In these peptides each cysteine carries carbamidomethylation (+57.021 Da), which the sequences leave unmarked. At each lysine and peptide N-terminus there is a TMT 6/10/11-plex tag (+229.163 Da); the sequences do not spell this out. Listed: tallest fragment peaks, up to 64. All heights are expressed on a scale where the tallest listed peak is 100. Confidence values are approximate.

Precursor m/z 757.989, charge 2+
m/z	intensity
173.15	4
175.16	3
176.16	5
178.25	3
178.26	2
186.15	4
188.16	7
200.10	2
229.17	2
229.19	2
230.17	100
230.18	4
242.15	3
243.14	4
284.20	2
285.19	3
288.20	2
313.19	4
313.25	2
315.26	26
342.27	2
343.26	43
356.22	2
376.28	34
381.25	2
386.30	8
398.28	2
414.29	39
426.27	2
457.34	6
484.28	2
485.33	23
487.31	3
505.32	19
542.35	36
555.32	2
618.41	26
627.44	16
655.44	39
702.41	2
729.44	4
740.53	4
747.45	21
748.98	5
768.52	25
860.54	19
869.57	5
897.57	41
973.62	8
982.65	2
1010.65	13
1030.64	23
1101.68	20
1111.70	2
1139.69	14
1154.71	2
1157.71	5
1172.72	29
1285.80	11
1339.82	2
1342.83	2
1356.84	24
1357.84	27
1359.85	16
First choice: LAAGLLQ(deam)LEK
Estimated probability: 99%
Mods: deamidation on Q7
Bonds covered: 9 of 9
Observed mass: 1513.963 Da
Peak identities:
230.17	tag ion
343.26	b1
897.57	b7
414.29	b2
655.44	b5
542.35	b4
376.28	y1
1172.72	y9
315.26	a1
618.41	y3
768.52	b6
1030.64	y7
485.33	b3
747.45	y4
1101.68	y8
505.32	y2
860.54	y5
627.44	a5
1139.69	b9
1010.65	b8
973.62	y6
386.30	a2
457.34	a3
748.98	prec-H2O(2+)
869.57	a7
243.14	internal-LQ(deam)
729.44	y4-H2O
313.19	internal-AAGL
740.53	a6
242.15	internal-AGL
487.31	y6(2+)
200.10	internal-AAG
284.20	internal-GLL
1111.70	a9
356.22	internal-LLQ(deam)
982.65	a8
1154.71	y9-H2O

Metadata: This sample is of Desulfitobacterium hafniense DCB-2 origin. The sample: strain: DCB-2; material: cells; extract: OFF-Gel peptide fraction; fraction: 02. Cleaved with trypsin. The instrument was Orbitrap Fusion Lumos, and the fragmentation method was HCD.